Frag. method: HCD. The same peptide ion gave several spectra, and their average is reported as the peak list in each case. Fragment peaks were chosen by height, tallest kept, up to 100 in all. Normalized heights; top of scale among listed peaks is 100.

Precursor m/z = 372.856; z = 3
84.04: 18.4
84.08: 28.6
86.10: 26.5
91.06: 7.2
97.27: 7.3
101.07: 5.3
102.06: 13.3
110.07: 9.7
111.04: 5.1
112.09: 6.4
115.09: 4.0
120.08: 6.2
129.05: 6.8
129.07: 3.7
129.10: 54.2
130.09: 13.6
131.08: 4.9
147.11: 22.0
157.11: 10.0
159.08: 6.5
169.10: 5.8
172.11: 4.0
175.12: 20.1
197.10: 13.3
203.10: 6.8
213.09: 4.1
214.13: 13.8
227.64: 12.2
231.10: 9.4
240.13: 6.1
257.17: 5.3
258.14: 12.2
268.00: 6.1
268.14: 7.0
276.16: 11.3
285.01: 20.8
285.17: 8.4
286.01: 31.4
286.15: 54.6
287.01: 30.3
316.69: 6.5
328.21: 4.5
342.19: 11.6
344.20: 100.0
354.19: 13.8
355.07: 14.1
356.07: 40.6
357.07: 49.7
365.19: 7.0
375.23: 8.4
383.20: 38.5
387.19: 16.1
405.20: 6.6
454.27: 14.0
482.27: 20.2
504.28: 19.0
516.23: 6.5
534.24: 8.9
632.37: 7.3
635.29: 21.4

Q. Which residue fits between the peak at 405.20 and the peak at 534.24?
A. The match is glutamate (E): gap 129.04, residue mass 129.04.

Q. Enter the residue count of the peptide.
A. 9 amino acid residues.

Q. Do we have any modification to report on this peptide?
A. No reportable modification.

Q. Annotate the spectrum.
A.
m/z 84.04: imm(E-H2O)
m/z 84.08: imm(K-NH3)
m/z 102.06: imm(E)
m/z 112.09: imm(R-NH3)
m/z 129.10: y1-H2O
m/z 130.09: y1-NH3
m/z 147.11: y1
m/z 203.10: y3^2
m/z 258.14: y2-H2O
m/z 268.14: b2-H2O
m/z 276.16: y2
m/z 286.15: b2
m/z 365.19: b3-H2O
m/z 383.20: b3
m/z 387.19: y3-H2O
m/z 405.20: y3
m/z 454.27: a4
m/z 482.27: b4
m/z 516.23: y4-H2O
m/z 534.24: y4
m/z 635.29: y5

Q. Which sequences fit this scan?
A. REPVTEEEK, very high

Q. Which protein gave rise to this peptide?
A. Macrodomain Ori protein (maoP, P0ADN2), residues 50 to 58.

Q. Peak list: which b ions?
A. b2, b3 and b4.